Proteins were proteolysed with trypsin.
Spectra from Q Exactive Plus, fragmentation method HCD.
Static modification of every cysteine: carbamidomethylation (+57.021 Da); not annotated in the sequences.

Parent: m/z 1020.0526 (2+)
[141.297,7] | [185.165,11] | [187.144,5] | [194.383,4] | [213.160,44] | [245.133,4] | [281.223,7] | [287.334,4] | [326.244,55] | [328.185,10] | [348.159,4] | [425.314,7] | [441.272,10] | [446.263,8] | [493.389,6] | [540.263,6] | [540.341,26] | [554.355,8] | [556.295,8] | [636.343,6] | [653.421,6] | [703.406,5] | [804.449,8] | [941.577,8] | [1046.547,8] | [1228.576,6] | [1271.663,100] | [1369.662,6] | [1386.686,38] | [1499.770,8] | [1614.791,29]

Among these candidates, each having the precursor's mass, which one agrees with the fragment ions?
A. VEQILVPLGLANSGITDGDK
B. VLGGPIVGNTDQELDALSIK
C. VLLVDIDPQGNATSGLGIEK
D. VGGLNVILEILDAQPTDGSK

Answer C: VLLVDIDPQGNATSGLGIEK. Ion matches (b and y): 0 for A, 1 for B, 14 for C and 2 for D.

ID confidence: confident, 99%
Assignments: 185.165 is a2; 213.160 is b2; 326.244 is b3; 328.185 is internal-LVD; 425.314 is b4; 441.272 is internal-LLVD; 446.263 is y4; 540.341 is b5; 636.343 is y13^2; 653.421 is b6; 703.406 is y7; 804.449 is y8; 1046.547 is y11; 1271.663 is y13; 1369.662 is y14-17; 1386.686 is y14; 1499.770 is y15; 1614.791 is y16